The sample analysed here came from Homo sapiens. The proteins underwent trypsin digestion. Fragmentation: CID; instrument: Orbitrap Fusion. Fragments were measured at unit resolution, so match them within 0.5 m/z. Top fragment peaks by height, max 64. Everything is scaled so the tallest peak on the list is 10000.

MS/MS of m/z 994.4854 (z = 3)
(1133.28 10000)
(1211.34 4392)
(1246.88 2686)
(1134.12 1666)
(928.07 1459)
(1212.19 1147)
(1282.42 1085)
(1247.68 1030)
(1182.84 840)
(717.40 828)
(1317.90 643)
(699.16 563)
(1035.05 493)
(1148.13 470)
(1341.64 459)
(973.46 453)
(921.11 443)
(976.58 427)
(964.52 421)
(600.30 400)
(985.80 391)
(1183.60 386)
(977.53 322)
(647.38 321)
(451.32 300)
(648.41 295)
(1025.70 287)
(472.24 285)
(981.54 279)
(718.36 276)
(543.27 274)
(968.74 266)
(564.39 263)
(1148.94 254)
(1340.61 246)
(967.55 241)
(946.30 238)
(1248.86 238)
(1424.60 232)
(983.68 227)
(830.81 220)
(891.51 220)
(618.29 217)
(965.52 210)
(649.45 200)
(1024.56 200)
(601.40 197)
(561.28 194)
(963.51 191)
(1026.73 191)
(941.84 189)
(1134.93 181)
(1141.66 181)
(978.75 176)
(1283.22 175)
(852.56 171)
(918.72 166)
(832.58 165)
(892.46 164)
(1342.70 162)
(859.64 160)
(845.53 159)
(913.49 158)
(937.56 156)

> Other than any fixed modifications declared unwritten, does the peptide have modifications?
Yep: oxidation on M3, carbamidomethylation on C23 and a TMTpro tag on K25.

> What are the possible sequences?
* SIM(+15.99)AAAGVPVVEGYHGEDQSDQC(+57.02)LK(+304.21), near certain

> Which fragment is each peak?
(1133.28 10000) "y17^2+"
(1211.34 4392) "y19^2+"
(1246.88 2686) "y20^2+"
(1134.12 1666) "unassigned"
(928.07 1459) "y23^3+"
(1212.19 1147) "unassigned"
(1282.42 1085) "y21^2+"
(1247.68 1030) "unassigned"
(1182.84 840) "y18^2+ or y7"
(717.40 828) "b8"
(1317.90 643) "y22^2+"
(699.16 563) "unassigned"
(1035.05 493) "y15^2+"
(1148.13 470) "unassigned"
(1341.64 459) "unassigned"
(973.46 453) "unassigned"
(921.11 443) "y13^2+"
(976.58 427) "unassigned"
(964.52 421) "b19^2+"
(600.30 400) "unassigned"
(985.80 391) "unassigned"
(1183.60 386) "unassigned"
(977.53 322) "unassigned"
(647.38 321) "unassigned"
(451.32 300) "y1"
(648.41 295) "unassigned"
(1025.70 287) "unassigned"
(472.24 285) "b5-H2O"
(981.54 279) "unassigned"
(718.36 276) "b8 M+1"
(543.27 274) "b6-H2O"
(968.74 266) "unassigned"
(564.39 263) "y2"
(1148.94 254) "unassigned"
(1340.61 246) "unassigned"
(967.55 241) "y5"
(946.30 238) "unassigned"
(1248.86 238) "unassigned"
(1424.60 232) "unassigned"
(983.68 227) "unassigned"
(830.81 220) "unassigned"
(891.51 220) "unassigned"
(618.29 217) "b7"
(965.52 210) "unassigned"
(649.45 200) "unassigned"
(1024.56 200) "unassigned"
(601.40 197) "unassigned"
(561.28 194) "unassigned"
(963.51 191) "unassigned"
(1026.73 191) "unassigned"
(941.84 189) "unassigned"
(1134.93 181) "unassigned"
(1141.66 181) "b12"
(978.75 176) "unassigned"
(1283.22 175) "unassigned"
(852.56 171) "unassigned"
(918.72 166) "unassigned"
(832.58 165) "unassigned"
(892.46 164) "unassigned"
(1342.70 162) "unassigned"
(859.64 160) "unassigned"
(845.53 159) "unassigned"
(913.49 158) "unassigned"
(937.56 156) "unassigned"

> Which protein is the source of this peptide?
Methylcrotonoyl-CoA carboxylase subunit alpha, mitochondrial (MCCC1, Q96RQ3), residues 168 to 192.